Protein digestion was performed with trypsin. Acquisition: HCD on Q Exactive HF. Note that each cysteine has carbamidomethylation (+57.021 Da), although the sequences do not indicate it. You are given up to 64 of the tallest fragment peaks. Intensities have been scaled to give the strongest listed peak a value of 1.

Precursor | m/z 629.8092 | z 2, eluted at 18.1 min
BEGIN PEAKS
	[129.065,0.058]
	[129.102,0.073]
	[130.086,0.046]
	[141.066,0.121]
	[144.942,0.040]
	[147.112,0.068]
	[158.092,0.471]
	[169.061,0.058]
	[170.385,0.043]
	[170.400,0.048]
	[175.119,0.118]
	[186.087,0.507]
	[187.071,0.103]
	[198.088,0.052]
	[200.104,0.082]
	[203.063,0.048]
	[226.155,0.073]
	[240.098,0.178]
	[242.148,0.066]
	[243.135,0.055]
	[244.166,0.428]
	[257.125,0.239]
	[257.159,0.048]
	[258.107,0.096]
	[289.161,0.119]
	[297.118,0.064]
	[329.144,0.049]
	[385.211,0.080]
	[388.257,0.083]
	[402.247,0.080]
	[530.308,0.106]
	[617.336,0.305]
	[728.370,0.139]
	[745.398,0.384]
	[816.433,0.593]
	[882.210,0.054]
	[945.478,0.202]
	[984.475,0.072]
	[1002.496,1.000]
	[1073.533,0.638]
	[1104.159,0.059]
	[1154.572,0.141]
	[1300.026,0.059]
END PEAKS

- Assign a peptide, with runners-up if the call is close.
  NAAGEAQSQINR
Certainty: high, 99%

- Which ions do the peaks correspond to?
  1002.496 → y9
1073.533 → y10
816.433 → y7
186.087 → b2
158.092 → a2
745.398 → y6
617.336 → y5
257.125 → b3
945.478 → y8
240.098 → b3-NH3
728.370 → y6-NH3
289.161 → y2
175.119 → y1
530.308 → y4
187.071 → internal GE
258.107 → internal AGE
200.104 → internal AQ
402.247 → y3
242.148 → internal QI
297.118 → b4-NH3
129.065 → internal AG
169.061 → b2-NH3
329.144 → internal EAQ

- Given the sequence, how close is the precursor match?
  The theoretical m/z is 629.8104, which gives an error of -1.8 ppm.

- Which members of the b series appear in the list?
  b2 and b3.

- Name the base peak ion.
  The signal at m/z 1002.496 corresponds to y9, namely the last 9 residues (GEAQSQINR), charge 1+.

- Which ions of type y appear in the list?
  y1, y2, y3, y4, y5, y6, y7, y8, y9 and y10.